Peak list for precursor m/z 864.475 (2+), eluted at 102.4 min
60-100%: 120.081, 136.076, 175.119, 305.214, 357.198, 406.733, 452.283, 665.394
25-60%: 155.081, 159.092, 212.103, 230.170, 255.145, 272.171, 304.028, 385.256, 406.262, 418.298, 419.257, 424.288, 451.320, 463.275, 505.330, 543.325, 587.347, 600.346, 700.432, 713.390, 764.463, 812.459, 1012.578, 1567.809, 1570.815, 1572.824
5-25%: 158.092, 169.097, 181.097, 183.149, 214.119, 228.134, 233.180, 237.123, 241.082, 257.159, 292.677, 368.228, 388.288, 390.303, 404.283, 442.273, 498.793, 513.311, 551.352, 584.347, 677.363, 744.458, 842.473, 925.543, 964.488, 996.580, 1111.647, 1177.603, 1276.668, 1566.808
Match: (tmtpro)-FVNVWTYELPR
Conf.: very high
Monoisotopic mass: 1726.9367 Da | Observed mass: 1726.935 Da | Order taken from the database: W5-T6, Y7-E8
Annotation: imm(F) at 120.081 | imm(Y) at 136.076 | y1-NH3 at 158.092 | imm(W) at 159.092 | y1 at 175.119 | y2-NH3 at 255.145 | y2 at 272.171 | intact tag at 305.214 | y3-NH3 at 368.228 | y3 at 385.256 | a1 at 424.288 | b1 at 452.283 | b2 at 551.352 | b3 at 665.394 | y5 at 677.363 | b4 at 764.463 | y7 at 964.488 | y9 at 1177.603 | y10 at 1276.668

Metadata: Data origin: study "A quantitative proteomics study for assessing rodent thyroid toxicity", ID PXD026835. The sample under study is from Rattus norvegicus. The sample: strain: Wistar (RjHan:WI), male; material: liver; fraction: 2. For digestion, trypsin was used. For these measurements the instrument was Q Exactive HF and fragmentation was done by HCD.